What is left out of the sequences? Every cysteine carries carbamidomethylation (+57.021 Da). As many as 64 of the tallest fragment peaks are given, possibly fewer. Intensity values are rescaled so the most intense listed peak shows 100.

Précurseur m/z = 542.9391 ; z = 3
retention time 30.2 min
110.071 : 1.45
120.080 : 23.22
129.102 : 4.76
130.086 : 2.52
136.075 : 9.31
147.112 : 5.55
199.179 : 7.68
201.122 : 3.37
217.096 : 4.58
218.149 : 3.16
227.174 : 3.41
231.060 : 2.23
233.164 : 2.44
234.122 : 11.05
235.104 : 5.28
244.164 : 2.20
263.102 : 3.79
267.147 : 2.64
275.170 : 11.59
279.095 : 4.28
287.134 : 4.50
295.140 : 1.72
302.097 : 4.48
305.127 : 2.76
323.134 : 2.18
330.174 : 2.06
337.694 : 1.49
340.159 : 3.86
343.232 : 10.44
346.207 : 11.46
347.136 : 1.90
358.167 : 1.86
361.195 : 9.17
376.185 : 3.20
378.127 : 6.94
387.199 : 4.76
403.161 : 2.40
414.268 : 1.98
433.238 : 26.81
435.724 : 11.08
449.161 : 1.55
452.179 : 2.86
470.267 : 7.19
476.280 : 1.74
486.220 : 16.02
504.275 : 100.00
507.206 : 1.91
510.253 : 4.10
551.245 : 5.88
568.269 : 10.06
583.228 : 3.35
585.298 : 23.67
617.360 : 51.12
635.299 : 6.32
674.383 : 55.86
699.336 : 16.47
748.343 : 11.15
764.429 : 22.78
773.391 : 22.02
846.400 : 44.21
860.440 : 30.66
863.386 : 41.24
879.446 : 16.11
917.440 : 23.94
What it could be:
#1 NNKEVYDFLASAGAK [0.99]
Molecular formula: C72H111N19O24
Theoretical neutral mass: 1625.8049 Da
Mass error: -5.8 ppm
Explained intensity: 52%
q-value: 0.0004
Source protein: Aconitase/3-isopropylmalate dehydratase large subunit alpha/beta/alpha domain-containing protein (PPAR00522_LOCUS18566, A0A7S0YM73)
Protein positions: 159-173
Measured neutral mass: 1625.795 Da
Residues whose order the peaks leave open: N1-V5
Peaks accounted for: [(120.080, "immonium F"), (129.102, "y1-H2O"), (130.086, "y1-NH3"), (136.075, "immonium Y"), (147.112, "y1"), (201.122, "y2-NH3"), (218.149, "y2"), (235.104, "b4-NH3^2+"), (263.102, "internal-DF"), (275.170, "y3"), (279.095, "internal-YD"), (287.134, "internal-ASAG"), (340.159, "b3-NH3"), (346.207, "y4"), (376.185, "internal-DFL"), (433.238, "y5"), (504.275, "y6"), (507.206, "internal-EVYD"), (568.269, "b5-NH3"), (585.298, "b5"), (617.360, "y7"), (764.429, "y8"), (863.386, "b7"), (879.446, "y9")]

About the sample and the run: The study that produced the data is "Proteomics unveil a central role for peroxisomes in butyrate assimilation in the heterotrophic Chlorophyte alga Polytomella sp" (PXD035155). The sample was sourced from Polytomella sp. SAG 198.80. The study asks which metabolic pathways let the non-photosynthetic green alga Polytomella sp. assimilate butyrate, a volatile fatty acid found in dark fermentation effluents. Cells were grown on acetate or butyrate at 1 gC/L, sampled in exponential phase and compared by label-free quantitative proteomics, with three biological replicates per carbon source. Sample conditions: strain: SAG 198.80; material: cells; medium: HAP medium with acetate (1 gC/L); time: exponential growth phase. The digestion used trypsin. For these measurements the instrument was Q Exactive HF.